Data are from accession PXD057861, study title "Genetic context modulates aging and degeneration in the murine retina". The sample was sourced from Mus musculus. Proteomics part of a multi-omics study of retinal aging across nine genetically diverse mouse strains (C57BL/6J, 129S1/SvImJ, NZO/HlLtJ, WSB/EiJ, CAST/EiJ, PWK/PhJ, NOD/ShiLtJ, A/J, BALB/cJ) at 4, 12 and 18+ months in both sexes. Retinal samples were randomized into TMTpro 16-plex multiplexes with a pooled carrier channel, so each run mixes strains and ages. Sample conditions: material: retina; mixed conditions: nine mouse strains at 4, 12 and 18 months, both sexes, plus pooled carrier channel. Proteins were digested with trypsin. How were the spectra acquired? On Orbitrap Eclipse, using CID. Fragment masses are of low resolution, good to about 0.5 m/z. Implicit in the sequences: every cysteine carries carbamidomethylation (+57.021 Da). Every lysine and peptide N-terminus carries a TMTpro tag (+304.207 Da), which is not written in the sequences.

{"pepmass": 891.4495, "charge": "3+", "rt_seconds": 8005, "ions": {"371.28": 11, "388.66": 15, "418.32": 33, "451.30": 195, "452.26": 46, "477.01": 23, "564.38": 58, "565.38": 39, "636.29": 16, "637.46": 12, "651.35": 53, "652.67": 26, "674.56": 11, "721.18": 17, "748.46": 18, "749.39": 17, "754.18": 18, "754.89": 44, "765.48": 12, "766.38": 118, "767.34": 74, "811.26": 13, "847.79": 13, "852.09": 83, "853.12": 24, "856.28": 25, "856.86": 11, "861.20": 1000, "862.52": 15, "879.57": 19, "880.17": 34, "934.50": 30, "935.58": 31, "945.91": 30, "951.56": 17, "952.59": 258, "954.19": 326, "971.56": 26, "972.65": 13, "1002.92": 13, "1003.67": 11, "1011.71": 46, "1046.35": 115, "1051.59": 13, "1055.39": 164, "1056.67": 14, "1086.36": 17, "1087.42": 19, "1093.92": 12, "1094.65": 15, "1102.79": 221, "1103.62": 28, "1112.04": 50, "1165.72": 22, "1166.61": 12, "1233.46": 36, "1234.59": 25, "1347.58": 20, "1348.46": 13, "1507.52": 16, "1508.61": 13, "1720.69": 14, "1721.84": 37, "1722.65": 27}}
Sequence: LFAGYDDFNCNVWDSLK - 99%
Theoretical neutral mass: 2671.3238 Da | Bond coverage: 11 of 16 | Protein match: Guanine nucleotide-binding protein G(I)/G(S)/G(T) subunit beta-3 (Gnb3, Q61011) | Measured neutral mass: 2671.327 Da | Peptide ends: one end was not made by the enzyme | Order taken from the database: F2-Y5, D7-F8, N11-V12
Peak assignments: 418.32 -> b1; 451.30 -> y1; 452.26 -> y1 M+1; 477.01 -> y5(2+); 564.38 -> y2; 651.35 -> y3; 766.38 -> y4; 767.34 -> y4 M+1; 856.28 -> b5; 861.20 -> b12(2+); 934.50 -> y5-H2O; 935.58 -> y5-NH3; 952.59 -> y5; 954.19 -> b13(2+); 971.56 -> b6; 972.65 -> b6 M+1; 1011.71 -> b14(2+); 1055.39 -> b15(2+); 1102.79 -> b16-H2O(2+); 1165.72 -> y7; 1166.61 -> y7 M+1; 1233.46 -> b8; 1234.59 -> b8 M+1; 1347.58 -> b9; 1348.46 -> b9 M+1